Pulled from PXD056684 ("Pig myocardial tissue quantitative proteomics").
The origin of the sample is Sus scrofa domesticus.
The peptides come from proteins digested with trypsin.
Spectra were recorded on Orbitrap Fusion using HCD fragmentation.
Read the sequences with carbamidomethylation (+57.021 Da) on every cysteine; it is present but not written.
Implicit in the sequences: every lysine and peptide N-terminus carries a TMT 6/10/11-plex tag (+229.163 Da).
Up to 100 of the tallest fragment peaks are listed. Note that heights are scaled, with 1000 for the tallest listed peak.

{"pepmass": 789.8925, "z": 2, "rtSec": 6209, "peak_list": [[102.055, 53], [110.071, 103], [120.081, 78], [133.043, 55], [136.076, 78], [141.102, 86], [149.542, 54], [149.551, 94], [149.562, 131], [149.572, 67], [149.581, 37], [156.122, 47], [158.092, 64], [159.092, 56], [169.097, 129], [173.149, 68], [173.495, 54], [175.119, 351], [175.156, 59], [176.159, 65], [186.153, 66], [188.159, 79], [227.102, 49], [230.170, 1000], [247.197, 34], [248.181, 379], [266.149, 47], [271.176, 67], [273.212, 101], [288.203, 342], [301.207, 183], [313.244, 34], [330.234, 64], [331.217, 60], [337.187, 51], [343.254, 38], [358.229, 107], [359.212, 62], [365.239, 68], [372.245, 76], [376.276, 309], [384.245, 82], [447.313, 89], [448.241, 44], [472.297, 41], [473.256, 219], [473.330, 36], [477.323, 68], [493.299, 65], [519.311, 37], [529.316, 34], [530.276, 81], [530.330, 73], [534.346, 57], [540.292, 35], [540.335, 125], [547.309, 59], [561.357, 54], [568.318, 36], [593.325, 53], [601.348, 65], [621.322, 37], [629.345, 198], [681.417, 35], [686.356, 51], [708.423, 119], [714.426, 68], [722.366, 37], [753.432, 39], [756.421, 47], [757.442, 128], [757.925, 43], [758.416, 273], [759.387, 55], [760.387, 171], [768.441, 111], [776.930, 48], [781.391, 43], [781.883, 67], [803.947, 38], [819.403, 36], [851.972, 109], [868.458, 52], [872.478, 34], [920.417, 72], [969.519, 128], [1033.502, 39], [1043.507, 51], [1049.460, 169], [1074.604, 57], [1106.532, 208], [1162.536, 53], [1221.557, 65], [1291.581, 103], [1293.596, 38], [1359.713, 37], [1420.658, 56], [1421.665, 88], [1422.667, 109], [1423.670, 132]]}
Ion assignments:
* 175.119 = y(1)
* 288.203 = y(2)
* 530.330 = y(4)
* 819.403 = y(6)
* 1106.532 = y(9)
* 1221.557 = y(10)
* 358.229 = b(1)
* 473.256 = b(2)
* 530.276 = b(3)
* 629.345 = b(4)
* 760.387 = b(5)
* 920.417 = b(6)
* 1049.460 = b(7)
* 1162.536 = b(8)
* 1291.581 = b(9)
* 158.092 = y(1)-NH3
* 271.176 = y(2)-NH3
* 330.234 = a(1)
* 601.348 = a(4)
* 102.055 = imm. E
* 133.043 = imm. C(cam)
* 230.170 = cleaved tag
Peptide matches:
1) QDGVMCELEIR (prob. 99%)
PTMs: only the fixed ones | Cleavages seen: 10 of 10